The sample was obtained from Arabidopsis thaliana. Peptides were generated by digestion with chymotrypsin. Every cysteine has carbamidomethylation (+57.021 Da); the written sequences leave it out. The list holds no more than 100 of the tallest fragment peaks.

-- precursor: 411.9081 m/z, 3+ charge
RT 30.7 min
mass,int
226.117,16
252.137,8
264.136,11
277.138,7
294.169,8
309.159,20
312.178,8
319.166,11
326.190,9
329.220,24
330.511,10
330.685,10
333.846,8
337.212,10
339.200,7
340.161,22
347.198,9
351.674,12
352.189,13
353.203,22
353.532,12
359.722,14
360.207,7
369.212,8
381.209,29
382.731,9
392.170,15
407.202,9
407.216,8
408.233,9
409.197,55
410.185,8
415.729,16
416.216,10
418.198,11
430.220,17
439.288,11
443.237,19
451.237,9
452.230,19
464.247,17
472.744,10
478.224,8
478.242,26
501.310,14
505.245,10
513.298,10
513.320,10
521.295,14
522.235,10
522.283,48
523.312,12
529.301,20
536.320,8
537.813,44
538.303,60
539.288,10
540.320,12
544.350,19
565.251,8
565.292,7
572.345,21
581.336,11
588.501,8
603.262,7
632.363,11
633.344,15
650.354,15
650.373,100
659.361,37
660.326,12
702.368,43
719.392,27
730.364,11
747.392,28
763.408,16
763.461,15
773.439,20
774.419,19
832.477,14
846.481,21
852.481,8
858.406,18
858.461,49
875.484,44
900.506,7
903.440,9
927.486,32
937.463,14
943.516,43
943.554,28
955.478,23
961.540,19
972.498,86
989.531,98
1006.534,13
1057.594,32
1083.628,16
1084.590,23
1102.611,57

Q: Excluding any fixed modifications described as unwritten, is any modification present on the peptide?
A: Negative.

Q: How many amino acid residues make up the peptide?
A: Residue count: 10.

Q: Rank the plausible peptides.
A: HRDLKPQNLL
Chance of being right: 90%
Close rivals: HRDIKPQNLL (5%)
The I/L forms fit the peaks equally well.

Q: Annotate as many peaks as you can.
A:
ion	m/z
b2-NH3	277.14
b2	294.17
int(PQN)	340.16
b3-NH3	392.17
b3	409.20
b4-NH3	505.25
int(RDLK)	513.32
b4	522.28
y9-NH3(2+)	540.32
b5-H2O	632.36
b5-NH3	633.34
b5	650.37
b7-NH3	858.46
b7	875.48
a8	961.54
b8-NH3	972.50
b8	989.53
b9-H2O	1084.59
b9	1102.61

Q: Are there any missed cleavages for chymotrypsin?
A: 2, located after L4 and L9.

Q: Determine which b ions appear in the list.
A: b2, b3, b4, b5, b7, b8 and b9.

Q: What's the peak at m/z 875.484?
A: mz=875.484; ion=b7; description=the first 7 residues (HRDLKPQ), charge 1+

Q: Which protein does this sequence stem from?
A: Cyclin-dependent kinase B1-1 (CDKB1-1, P25859), residues 140 to 149 (not unique: other genes encoding it, 49).